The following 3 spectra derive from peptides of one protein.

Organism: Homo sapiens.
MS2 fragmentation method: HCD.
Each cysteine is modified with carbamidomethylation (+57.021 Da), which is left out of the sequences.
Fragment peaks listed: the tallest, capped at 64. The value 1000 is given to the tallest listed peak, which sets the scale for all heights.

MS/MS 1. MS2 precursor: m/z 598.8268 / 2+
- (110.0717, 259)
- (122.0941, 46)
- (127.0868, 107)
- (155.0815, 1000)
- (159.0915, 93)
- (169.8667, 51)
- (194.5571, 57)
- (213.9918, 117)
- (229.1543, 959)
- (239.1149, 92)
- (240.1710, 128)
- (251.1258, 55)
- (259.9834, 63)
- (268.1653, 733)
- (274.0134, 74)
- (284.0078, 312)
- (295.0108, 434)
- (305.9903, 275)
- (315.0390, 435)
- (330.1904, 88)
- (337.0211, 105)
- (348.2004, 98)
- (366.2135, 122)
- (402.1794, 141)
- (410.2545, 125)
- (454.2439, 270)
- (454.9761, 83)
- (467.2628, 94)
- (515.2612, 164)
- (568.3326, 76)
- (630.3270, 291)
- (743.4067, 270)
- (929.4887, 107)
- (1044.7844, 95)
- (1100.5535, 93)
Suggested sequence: PGLWLYTHPL, 0.99
Fragment matches: 155.0815 b2; 229.1543 y2; 268.1653 b3; 630.3270 y5; 743.4067 y6; 454.2439 b4; 110.0717 imm. H; 515.2612 internal-LYTH; 402.1794 internal-YTH; 240.1710 a3; 366.2135 y3; 127.0868 a2; 929.4887 y7; 348.2004 y3-H2O; 467.2628 y4; 159.0915 imm. W; 239.1149 internal-TH

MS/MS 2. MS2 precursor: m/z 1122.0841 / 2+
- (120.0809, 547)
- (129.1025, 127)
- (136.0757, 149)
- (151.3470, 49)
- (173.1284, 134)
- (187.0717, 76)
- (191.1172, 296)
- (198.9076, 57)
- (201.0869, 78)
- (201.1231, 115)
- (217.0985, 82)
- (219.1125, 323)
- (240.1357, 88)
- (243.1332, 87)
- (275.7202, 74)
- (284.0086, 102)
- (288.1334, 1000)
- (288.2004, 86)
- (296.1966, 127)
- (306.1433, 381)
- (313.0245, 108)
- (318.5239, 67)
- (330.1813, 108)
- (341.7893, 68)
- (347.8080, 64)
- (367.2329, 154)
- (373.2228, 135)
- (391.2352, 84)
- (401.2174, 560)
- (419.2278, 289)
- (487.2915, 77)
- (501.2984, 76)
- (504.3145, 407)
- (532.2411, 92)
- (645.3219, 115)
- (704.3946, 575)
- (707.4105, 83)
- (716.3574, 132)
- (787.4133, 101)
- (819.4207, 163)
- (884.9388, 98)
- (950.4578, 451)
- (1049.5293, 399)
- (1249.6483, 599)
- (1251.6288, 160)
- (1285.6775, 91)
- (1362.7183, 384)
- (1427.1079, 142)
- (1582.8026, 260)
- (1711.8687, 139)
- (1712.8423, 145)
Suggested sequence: AFSLIEGYISIVMDAETQKK, 0.99
Fragment matches: 288.1334 b3-H2O; 1249.6483 y11; 704.3946 y6; 401.2174 b4-H2O; 120.0809 imm. F; 950.4578 y8; 504.3145 y4; 1049.5293 y9; 1362.7183 y12; 306.1433 b3; 219.1125 b2; 191.1172 a2; 419.2278 b4; 1582.8026 y14; 819.4207 y7; 136.0757 imm. Y; 1711.8687 y15; 173.1284 internal-SL-CO; 129.1025 y1-H2O; 201.1231 internal-SL; 243.1332 internal-IE; 391.2352 a4; 201.0869 internal-AE; 487.2915 y4-NH3; 187.0717 internal-EG

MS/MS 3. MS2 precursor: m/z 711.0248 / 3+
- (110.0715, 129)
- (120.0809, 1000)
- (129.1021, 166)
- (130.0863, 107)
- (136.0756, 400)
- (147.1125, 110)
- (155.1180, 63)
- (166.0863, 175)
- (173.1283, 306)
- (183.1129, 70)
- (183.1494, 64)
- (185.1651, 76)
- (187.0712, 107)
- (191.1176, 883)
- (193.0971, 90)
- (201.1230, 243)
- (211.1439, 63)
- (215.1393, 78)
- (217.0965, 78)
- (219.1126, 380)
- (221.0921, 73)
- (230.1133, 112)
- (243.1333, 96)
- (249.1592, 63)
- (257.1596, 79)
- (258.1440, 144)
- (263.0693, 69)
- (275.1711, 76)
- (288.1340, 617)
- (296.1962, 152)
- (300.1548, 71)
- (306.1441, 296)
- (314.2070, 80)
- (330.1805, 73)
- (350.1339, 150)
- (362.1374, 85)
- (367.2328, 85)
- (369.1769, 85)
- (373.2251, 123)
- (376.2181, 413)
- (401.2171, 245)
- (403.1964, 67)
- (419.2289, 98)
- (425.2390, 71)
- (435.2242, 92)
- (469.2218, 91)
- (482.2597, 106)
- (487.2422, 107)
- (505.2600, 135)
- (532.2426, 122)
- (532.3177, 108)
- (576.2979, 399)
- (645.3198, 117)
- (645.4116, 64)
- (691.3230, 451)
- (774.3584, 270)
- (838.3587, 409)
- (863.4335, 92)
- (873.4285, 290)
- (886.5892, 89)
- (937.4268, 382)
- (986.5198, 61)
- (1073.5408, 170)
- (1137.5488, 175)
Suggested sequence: AFSLIEGYISIVM(ox)DAETQK, 0.99
Fragment matches: 120.0809 imm. F; 191.1176 a2; 288.1340 b3-H2O; 691.3230 y6; 376.2181 y3; 838.3587 y7; 136.0756 imm. Y; 576.2979 y5; 937.4268 y8; 219.1126 b2; 173.1283 internal-SL-CO; 306.1441 b3; 873.4285 y8-CH4SO; 774.3584 y7-CH4SO; 401.2171 b4-H2O; 201.1230 internal-SL; 1137.5488 y10; 1073.5408 y10-CH4SO; 129.1021 y1-H2O; 296.1962 internal-SLI-H2O; 350.1339 internal-EGY; 258.1440 y2-NH3; 505.2600 y4; 230.1133 internal-TQ; 147.1125 y1; 532.3177 b5; 187.0712 internal-EG; 130.0863 y1-NH3; 419.2289 b4; 243.1333 internal-IE; 863.4335 b8-H2O; 469.2218 y8(2+); 193.0971 internal-GY-CO; 362.1374 internal-VM(ox)D; 314.2070 internal-SLI; 257.1596 y2-H2O; 215.1393 internal-IE-CO; 275.1711 y2; 221.0921 internal-GY; 300.1548 internal-IEG; 183.1129 internal-SL-H2O; 263.0693 internal-M(ox)D; 986.5198 y9-CH4SO

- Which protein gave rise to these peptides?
  Cytosolic arginine sensor for mTORC1 subunit 1 (CASTOR1, Q8WTX7).

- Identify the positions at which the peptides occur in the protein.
  PGLWLYTHPL (18-27), AFSLIEGYISIVMDAETQK (229-247), AFSLIEGYISIVMDAETQKK (229-248).

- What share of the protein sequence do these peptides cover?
  Together they cover 30 out of 329 residues (9%).